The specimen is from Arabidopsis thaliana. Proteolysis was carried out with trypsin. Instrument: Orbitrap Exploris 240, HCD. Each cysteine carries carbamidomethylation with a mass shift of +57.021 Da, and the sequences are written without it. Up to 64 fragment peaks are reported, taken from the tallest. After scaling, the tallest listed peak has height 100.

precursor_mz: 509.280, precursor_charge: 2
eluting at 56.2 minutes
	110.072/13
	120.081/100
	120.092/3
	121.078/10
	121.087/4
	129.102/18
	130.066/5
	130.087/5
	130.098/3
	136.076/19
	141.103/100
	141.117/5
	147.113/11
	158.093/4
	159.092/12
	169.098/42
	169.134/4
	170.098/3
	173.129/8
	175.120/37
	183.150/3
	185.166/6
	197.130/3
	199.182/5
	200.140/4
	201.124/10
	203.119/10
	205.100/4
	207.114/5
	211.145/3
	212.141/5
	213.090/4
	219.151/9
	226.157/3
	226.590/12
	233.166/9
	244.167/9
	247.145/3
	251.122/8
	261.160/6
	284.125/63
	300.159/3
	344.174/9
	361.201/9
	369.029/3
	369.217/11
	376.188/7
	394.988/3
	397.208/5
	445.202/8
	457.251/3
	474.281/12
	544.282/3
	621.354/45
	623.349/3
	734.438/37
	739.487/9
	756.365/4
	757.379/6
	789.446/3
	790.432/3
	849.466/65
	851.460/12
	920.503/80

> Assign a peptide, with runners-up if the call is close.
PADIFLWR
P(correct): 0.99
Lower-ranked matches: none found

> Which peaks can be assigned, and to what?
y(1)+ = 175.12, y(2)+ = 361.20, y(3)+ = 474.28, y(4)+ = 621.35, y(5)+ = 734.44, y(6)+ = 849.47, y(7)+ = 920.50, b(2)+ = 169.10, b(3)+ = 284.13, b(4)+ = 397.21, b(5)+ = 544.28, y(1)-NH3+ = 158.09, y(2)-NH3+ = 344.17, a(2)+ = 141.10, a(4)+ = 369.22, int. IF-CO = 233.17, int. IF = 261.16, int. ADI = 300.16, int. DIF = 376.19, imm. F = 120.08, imm. W = 159.09